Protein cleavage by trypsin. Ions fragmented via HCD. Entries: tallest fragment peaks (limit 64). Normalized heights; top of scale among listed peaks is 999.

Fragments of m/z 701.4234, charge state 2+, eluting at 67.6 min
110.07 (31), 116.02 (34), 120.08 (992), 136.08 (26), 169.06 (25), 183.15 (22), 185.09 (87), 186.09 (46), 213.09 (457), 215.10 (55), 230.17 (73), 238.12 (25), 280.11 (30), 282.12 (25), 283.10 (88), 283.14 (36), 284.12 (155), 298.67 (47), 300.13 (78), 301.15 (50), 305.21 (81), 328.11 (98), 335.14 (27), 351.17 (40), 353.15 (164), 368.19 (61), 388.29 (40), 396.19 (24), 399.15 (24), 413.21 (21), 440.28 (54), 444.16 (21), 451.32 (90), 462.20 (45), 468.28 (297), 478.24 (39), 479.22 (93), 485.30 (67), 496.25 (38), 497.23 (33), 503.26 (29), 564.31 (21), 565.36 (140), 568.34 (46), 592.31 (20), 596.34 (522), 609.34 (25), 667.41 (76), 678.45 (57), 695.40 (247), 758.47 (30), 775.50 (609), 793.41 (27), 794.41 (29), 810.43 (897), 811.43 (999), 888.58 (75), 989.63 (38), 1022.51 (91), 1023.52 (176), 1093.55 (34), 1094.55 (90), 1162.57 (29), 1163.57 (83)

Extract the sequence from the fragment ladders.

Precursor neutral mass is 1400.832 Da (m/z 701.4234, charge state 2+).

y series, read from the C-terminus, starting from water plus a proton (19.018):
y1 451.32: +432.30 = K(+304.21)
y2 565.36: +114.04 = N
y3 678.45: +113.09 = L/I
y4 775.50: +97.05 = P
y5 888.58: +113.08 = L/I
y6 989.63: +101.05 = T
The last y ion falls 412.21 short of MH+, which corresponds to unidentified residues

b ladder, read from the N-terminal end, beginning with a proton (1.007):
b2 186.09: +185.08 = a gap that could be A + N, or G + Q
b3 300.13: +114.04 = N
b4 413.21: +113.08 = L/I

Partial sequence: [185.08]NLTLPLNK[TMTpro]. Any L could be I.

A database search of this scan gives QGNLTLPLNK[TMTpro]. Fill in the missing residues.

The gap of 185.08 is QG, calculated 185.080.
The peptide's calculated mass is 1400.831 Da.

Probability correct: 99%
Annotation:
  169.06 b2-NH3
  186.09 b2
  282.12 b3-H2O
  283.10 b3-NH3
  300.13 b3
  305.21 tag ion
  396.19 b4-NH3
  413.21 b4
  451.32 y1
  496.25 b5-H2O
  497.23 b5-NH3
  565.36 y2
  609.34 b6-H2O
  678.45 y3
  758.47 y4-NH3
  775.50 y4
  888.58 y5
  989.63 y6